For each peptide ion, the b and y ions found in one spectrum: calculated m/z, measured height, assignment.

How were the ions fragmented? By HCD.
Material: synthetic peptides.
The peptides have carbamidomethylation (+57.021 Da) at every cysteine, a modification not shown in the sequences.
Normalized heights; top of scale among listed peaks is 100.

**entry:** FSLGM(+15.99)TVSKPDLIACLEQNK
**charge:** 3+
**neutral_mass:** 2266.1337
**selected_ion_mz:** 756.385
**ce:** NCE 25
#Ion m/z;Int.;ion
147.113;16;y1+
235.108;36;b2+
261.156;14;y2+
389.214;11;y3+
396.189;6;y6++
405.213;6;b4+
431.708;13;y7++
488.250;15;y8++
518.257;24;y4+
552.249;12;b5+
590.289;15;b11++
631.341;22;y5+
646.831;12;b12++
650.832;31;y11++
703.373;11;b13++
714.879;17;y12++
752.365;19;b7+
758.395;42;y13++
791.372;44;y6+
807.930;26;y14++
839.397;10;b8+
858.453;95;y15++
862.409;95;y7+
931.971;26;y16++
960.482;100;y17++
975.493;19;y8+
1017.024;40;y18++
1060.540;32;y19++
1061.021;24;b19++
1300.657;13;y11+

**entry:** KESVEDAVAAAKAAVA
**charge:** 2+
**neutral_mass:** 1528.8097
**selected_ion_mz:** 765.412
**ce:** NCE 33
#Ion m/z;Int.;ion
258.145;35;b2+
345.177;17;b3+
444.245;22;b4+
530.330;18;y6+
600.317;100;b12++
635.836;86;b13++
671.354;58;b14++
688.315;24;b6+
759.352;47;b7+
858.420;84;b8+
929.457;65;b9+
1000.495;100;b10+
1199.627;21;b12+

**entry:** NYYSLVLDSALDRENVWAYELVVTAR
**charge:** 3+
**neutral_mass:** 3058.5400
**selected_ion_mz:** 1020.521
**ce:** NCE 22
#Ion m/z;Int.;ion
175.119;6;y1+
246.156;9;y2+
278.114;48;b2+
347.204;25;y3+
441.177;48;b3+
446.272;38;y4+
475.769;2;y8++
528.209;18;b4+
545.341;27;y5+
604.327;23;y10++
641.293;15;b5+
653.861;3;y11++
658.425;24;y6+
740.361;38;b6+
755.880;2;b13++
787.467;30;y7+
820.402;9;b14++
853.445;27;b7+
853.455;27;y14++
877.423;28;b15++
910.968;19;y15++
926.957;69;b16++
950.531;64;y8+
967.510;18;y16++
1003.029;11;y17++
1019.997;15;b17++
1046.545;30;y18++
1055.504;36;b9+
1055.516;36;b18++
1104.058;65;y19++
1137.047;7;b19++
1160.600;100;y20++
1201.569;12;b20++
1207.647;65;y10+
1210.134;67;y21++
1258.111;8;b21++
1266.677;26;y22++
1306.715;5;y11+
1307.645;10;b22++
1310.193;54;y23++
1354.652;3;b12+
1357.179;3;b23++
1391.724;53;y24++
1420.758;3;y12+

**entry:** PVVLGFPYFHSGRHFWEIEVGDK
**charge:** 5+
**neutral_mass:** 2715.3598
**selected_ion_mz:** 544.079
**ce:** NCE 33
#Ion m/z;Int.;ion
147.113;50;y1+
197.128;78;b2+
262.140;23;y2+
296.197;46;b3+
319.161;81;y3+
418.230;71;y4+
466.302;81;b5+
547.272;42;y5+
566.278;32;y14+++
613.371;15;b6+
615.301;23;y15+++
660.356;20;y6+
669.655;32;y16+++
702.006;100;y17+++
780.384;40;y13++
789.399;13;y7+
848.913;59;y14++
922.447;33;y15++
975.478;15;y8+

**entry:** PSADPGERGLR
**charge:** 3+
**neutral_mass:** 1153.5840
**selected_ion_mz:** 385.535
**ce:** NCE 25
#Ion m/z;Int.;ion
175.119;1;y1+
185.092;4;b2+
251.166;1;y4++
256.129;2;b3+
288.203;1;y2+
315.688;1;y5++
344.198;1;y6++
345.224;1;y3+
371.156;14;b4+
392.725;100;y7++
405.691;1;b8++
434.201;1;b9++
450.238;1;y8++
468.209;1;b5+
485.757;5;y9++
490.743;1;b10++
501.326;1;y4+
525.230;1;b6+
529.273;19;y10++
630.368;1;y5+
654.273;1;b7+
687.390;1;y6+
784.442;1;y7+

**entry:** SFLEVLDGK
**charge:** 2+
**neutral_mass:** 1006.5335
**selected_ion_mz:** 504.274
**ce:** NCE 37
#Ion m/z;Int.;ion
147.113;18;y1+
204.134;100;y2+
235.108;87;b2+
319.161;91;y3+
348.192;9;b3+
387.224;1;y7++
432.245;71;y4+
477.234;3;b4+
531.314;62;y5+
660.356;62;y6+
689.387;4;b6+
773.440;63;y7+
920.509;1;y8+

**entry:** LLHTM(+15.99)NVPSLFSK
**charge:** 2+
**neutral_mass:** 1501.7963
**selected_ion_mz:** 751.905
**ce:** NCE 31
#Ion m/z;Int.;ion
147.113;25;y1+
227.175;3;b2+
234.145;59;y2+
364.234;61;b3+
381.213;41;y3+
413.218;7;b7++
461.744;3;b8++
465.282;12;b4+
494.297;11;y4+
505.260;4;b9++
561.802;1;b10++
581.329;5;y5+
612.317;6;b5+
638.821;100;y11++
678.382;89;y6+
695.363;13;y12++
726.360;13;b6+
777.451;10;y7+
825.429;50;b7+
891.493;11;y8+
1009.514;13;b9+
1038.529;14;y9+
1122.598;17;b10+
1139.577;30;y10+
1269.666;8;b11+
1276.635;8;y11+
1356.698;3;b12+

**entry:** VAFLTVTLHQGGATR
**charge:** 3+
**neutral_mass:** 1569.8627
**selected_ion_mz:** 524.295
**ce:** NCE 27
#Ion m/z;Int.;ion
171.113;28;b2+
175.119;1;y1+
276.167;1;y2+
318.181;18;b3+
363.686;9;y7++
404.225;1;y4+
420.228;8;y8++
431.265;2;b4+
461.247;8;y5+
470.752;18;y9++
520.286;25;y10++
532.313;1;b5+
570.810;100;y11++
589.305;11;y6+
627.352;55;y12++
700.886;91;y13++
726.364;17;y7+
736.404;36;y14++
839.448;5;y8+
940.496;10;y9+
1039.564;3;y10+
1140.612;3;y11+

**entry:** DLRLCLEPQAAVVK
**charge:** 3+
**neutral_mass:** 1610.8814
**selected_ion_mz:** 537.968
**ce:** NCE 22
#Ion m/z;Int.;ion
147.113;2;y1+
229.118;2;b2+
244.166;1;y5++
246.181;2;y2+
308.195;1;y6++
329.671;13;b5++
345.250;2;y3+
356.721;100;y7++
385.219;3;b3+
386.213;19;b6++
416.287;2;y4+
421.243;1;y8++
450.734;39;b7++
477.785;1;y9++
487.324;6;y5+
498.303;3;b4+
499.260;1;b8++
557.800;1;y10++
563.290;1;b9++
598.808;1;b10++
614.342;1;y11++
615.382;3;y6+
634.327;1;b11++
658.334;17;b5+
692.392;2;y12++
712.435;72;y7+
733.395;1;b13++
771.418;16;b6+
841.478;3;y8+
900.461;21;b7+
954.562;1;y9+

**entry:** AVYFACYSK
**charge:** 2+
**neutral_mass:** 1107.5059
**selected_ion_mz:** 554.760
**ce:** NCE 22
#Ion m/z;Int.;ion
147.113;2;y1+
171.113;44;b2+
234.145;3;y2+
334.176;17;b3+
388.176;1;y6++
397.208;3;y3+
469.707;78;y7++
481.245;3;b4+
519.242;4;y8++
552.282;2;b5+
557.239;9;y4+
628.276;36;y5+
712.312;1;b6+
775.344;46;y6+
875.376;1;b7+
938.408;100;y7+
962.408;1;b8+
1037.476;1;y8+